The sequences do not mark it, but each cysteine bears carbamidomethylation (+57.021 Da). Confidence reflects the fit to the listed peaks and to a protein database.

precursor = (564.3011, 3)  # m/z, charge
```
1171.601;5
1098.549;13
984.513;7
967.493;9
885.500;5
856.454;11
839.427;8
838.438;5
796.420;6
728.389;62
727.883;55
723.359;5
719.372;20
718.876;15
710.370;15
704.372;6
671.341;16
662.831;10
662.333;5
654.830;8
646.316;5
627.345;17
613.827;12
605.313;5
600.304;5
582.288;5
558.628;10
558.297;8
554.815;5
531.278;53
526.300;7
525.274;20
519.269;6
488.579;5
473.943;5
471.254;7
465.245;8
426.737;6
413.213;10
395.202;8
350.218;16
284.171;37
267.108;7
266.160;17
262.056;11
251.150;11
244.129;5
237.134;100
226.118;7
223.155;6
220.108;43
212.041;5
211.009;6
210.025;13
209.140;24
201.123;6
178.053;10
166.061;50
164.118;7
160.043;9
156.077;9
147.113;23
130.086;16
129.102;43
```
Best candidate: VHLDKNQQTTIEHK (prob. 99%)
Modifications: none | Theoretical neutral mass: 1689.8798 Da | Bonds covered: 13 of 13 | Residues the ladder does not order: none
Assignments: y1 = 147.113 | y2 = 284.171 | y3 = 413.213 | y4 = 526.300 | y5 = 627.345 | y6 = 728.389 | y7 = 856.454 | y8 = 984.513 | y9 = 1098.549 | y10^2 = 613.827 | y11^2 = 671.341 | y12^2 = 727.883 | y13^3 = 531.278 | b2 = 237.134 | b3 = 350.218 | b4 = 465.245 | y1-H2O = 129.102 | y1-NH3 = 130.086 | y2-H2O = 266.160 | y3-H2O = 395.202 | y7-H2O = 838.438 | y7-NH3 = 839.427 | y8-NH3 = 967.493 | y10-NH3^2 = 605.313 | y11-H2O^2 = 662.333 | y11-NH3^2 = 662.831 | y12-H2O^2 = 718.876 | y12-NH3^2 = 719.372 | a2 = 209.140 | prec-H2O^3 = 558.297 | prec-NH3^3 = 558.628 | int HL-CO = 223.155 | int DK = 244.129 | int HL = 251.150 | int EH = 267.108 | int LDKN = 471.254

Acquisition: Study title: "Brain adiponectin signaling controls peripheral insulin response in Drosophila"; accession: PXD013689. organism=Drosophila melanogaster. Anti-Myc µMACS immunoprecipitation from whole larval lysate, SDS elution, trypsin digestion, nanoLC-MS/MS on EASY-nLC 1000 with Q Exactive Plus; Mascot/Proline identification, spectral-count quantification with an edgeR negative-binomial test. Experimental condition: material: whole larvae lysate; extract: anti-Myc immunoprecipitation. Protein digestion was performed with trypsin.